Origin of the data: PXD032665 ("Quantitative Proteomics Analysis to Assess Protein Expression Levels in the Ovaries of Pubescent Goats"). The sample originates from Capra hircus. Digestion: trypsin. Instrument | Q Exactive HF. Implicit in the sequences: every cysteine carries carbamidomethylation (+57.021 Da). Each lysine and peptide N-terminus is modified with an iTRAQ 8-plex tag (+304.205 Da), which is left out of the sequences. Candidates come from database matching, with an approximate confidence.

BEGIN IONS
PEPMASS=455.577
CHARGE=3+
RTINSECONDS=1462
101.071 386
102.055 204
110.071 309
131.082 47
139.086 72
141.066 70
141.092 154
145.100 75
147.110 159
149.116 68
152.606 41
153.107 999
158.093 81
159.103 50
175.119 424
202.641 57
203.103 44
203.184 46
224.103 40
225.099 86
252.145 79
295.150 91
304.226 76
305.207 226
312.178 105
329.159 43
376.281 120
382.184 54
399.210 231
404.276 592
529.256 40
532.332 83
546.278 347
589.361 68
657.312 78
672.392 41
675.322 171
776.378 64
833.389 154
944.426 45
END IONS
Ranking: {"VQGTEFSHR": 0.99}
Elemental formula: C52[13C]7H93N18[15N]O18 | Protein: Apolipoprotein B (APOB, A0A452EWI1) | Protein's organism: Capra hircus | Measured neutral mass: 1363.709 Da | Order not fixed by the main ion series: V1-Q2
Fragment annotation: 175.119 -> y1; 101.071 -> Imm-Q; 546.278 -> y4; 110.071 -> Imm-H; 399.210 -> y3; 102.055 -> Imm-E; 675.322 -> y5; 833.389 -> y7; 312.178 -> y2; 295.150 -> y2-NH3; 225.099 -> internal SH; 158.093 -> y1-NH3; 657.312 -> y5-H2O; 589.361 -> b3; 382.184 -> y3-NH3; 944.426 -> y8-NH3; 329.159 -> y5-H2O++; 672.392 -> b4-H2O; 529.256 -> y4-NH3